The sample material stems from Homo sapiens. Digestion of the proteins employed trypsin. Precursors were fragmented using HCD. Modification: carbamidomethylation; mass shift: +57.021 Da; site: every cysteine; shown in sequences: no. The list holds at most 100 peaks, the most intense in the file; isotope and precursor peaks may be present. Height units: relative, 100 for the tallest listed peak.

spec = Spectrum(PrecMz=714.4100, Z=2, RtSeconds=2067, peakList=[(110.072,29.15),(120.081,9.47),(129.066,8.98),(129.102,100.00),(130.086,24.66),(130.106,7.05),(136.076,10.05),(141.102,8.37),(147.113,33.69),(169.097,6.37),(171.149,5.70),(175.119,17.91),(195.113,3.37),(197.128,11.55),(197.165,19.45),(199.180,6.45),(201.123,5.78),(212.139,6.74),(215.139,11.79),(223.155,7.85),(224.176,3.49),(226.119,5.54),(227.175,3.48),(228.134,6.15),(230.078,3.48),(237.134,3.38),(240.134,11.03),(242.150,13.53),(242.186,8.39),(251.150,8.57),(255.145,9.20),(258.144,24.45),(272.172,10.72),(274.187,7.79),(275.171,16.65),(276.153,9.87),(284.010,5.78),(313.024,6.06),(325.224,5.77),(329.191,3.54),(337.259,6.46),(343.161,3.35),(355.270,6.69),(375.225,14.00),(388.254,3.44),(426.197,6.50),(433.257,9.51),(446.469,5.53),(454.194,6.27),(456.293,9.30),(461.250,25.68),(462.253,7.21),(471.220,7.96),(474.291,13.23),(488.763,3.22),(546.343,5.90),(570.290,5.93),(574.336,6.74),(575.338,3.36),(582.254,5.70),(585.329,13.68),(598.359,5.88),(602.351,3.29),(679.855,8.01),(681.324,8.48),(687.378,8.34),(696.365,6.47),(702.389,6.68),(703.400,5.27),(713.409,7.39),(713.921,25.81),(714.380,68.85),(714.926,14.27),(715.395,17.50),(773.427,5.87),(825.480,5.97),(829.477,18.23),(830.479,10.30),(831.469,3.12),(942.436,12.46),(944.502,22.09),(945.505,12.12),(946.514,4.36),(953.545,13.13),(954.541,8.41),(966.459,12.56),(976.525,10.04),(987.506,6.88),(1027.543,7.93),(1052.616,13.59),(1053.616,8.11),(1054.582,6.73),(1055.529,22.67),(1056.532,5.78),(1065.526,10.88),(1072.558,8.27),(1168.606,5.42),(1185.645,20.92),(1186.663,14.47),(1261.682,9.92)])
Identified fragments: y1-H2O+ 129.102, y1+ 147.113, precursor++ 713.921, y1-NH3+ 130.086, y2-H2O+ 258.144, y10-NH3+ 1055.529, y9+ 944.502, y11+ 1185.645, y8+ 829.477, y3+ 375.225, y5-NH3+ 585.329, b10+ 1052.616, y4+ 474.291, b9+ 953.545, y9+ isotope 945.505, y8+ isotope 830.479, y2+ 276.153, b9+ isotope 954.541, b2+ 242.186, y10+ 1072.558, b10+ isotope 1053.616, y1-H2O+ isotope 130.106, b3+ 355.270, b3-H2O+ 337.259, int(GGL) 228.134, b8+ 825.480, b5+ 598.359, y10-NH3+ isotope 1056.532, y11-NH3+ 1168.606, y9+ 2nd isotope 946.514, b2-H2O+ 224.176, int(DGG) 230.078, int(DGGL) 343.161, y5+ 602.351
Rank 1: KILQDGGLQVVEK via the M+1 peak (good)
Chemical formula: C63H111N17O20
Monoisotopic mass: 1425.8191 Da
Cleavages seen: 9 of 12
Protein match: D-3-phosphoglycerate dehydrogenase (PHGDH, O43175)
Residues: 21-33
Residues whose order the peaks leave open: K1-I2, G6-L8